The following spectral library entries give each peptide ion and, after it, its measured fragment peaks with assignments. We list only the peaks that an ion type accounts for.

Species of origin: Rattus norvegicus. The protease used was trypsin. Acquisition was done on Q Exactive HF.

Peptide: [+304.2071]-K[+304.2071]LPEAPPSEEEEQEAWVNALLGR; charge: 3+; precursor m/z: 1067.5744
305.215 (11)[intact tag] 370.125 (5)[int EEE-H2O] 388.136 (8)[int EEE]
643.388 (11)[y(6)] 737.516 (8)[b(1)] 742.458 (11)[y(7)]
822.398 (83)[y(14)^2] 850.601 (29)[b(2)] 928.536 (17)[y(8)]
999.575 (20)[y(9)] 1048.702 (6)[a(4)] 1076.697 (43)[b(4)]
1119.739 (14)[a(5)] 1128.616 (14)[y(10)] 1147.733 (99)[b(5)]
1244.786 (17)[b(6)] 1256.678 (12)[y(11)] 1336.693 (6)[b(18)^2]
1428.874 (6)[b(8)] 1514.764 (10)[y(13)] 1557.915 (9)[b(9)]
1643.803 (8)[y(14)] 1686.958 (9)[b(10)] 1815.998 (13)[b(11)]
1945.039 (12)[b(12)] 1956.933 (14)[y(17)] 2053.983 (100)[y(18)]
2073.102 (10)[b(13)] 2351.126 (8)[y(21)] 3200.712 (94)[parent]
Assignment confidence: 99%

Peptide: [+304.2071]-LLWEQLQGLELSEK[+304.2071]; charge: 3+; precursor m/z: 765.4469
143.118 (11)[int GL-CO] 158.092 (2)[int QG-CO] 159.092 (13)[W immonium]
171.113 (7)[int GL] 186.087 (7)[int QG] 201.123 (3)[int LS]
214.155 (2)[int QL-CO] 215.139 (5)[int LE-CO] 225.123 (3)[int LE-H2O]
240.098 (7)[int EQ-H2O] 242.150 (10)[int QL] 243.134 (6)[int LE]
258.108 (7)[int EQ] 282.145 (5)[int GLE-H2O] 299.171 (10)[int LQG]
300.155 (5)[int GLE] 305.214 (8)[intact tag] 316.129 (5)[int WE]
370.208 (2)[int QLQ] 390.304 (4)[a(1)] 418.298 (24)[b(1)]
428.213 (5)[int QGLE] 444.187 (4)[int WEQ] 451.320 (47)[y(1)]
503.387 (2)[a(2)] 531.383 (60)[b(2)] 562.352 (6)[y(2)-H2O]
580.362 (36)[y(2)] 649.384 (6)[y(3)-H2O] 667.395 (86)[y(3)]
689.468 (7)[a(3)] 717.462 (70)[b(3)] 762.471 (3)[y(4)-H2O]
780.479 (44)[y(4)] 818.512 (5)[a(4)] 846.504 (83)[b(4)]
891.511 (8)[y(5)-H2O] 909.521 (29)[y(5)] 946.568 (8)[a(5)]
956.552 (8)[b(5)-H2O] 974.563 (100)[b(5)] 1022.605 (5)[y(6)]
1059.655 (5)[a(6)] 1061.617 (3)[y(7)-H2O] 1069.633 (6)[b(6)-H2O]
1079.628 (19)[y(7)] 1087.647 (45)[b(6)] 1189.676 (3)[y(8)-H2O]
1190.661 (3)[y(8)-NH3] 1207.687 (4)[y(8)] 1215.705 (11)[b(7)]
1255.705 (7)[b(8)-NH3] 1272.727 (71)[b(8)] 1385.808 (2)[b(9)]
1514.857 (2)[b(10)]
Assignment confidence: 99%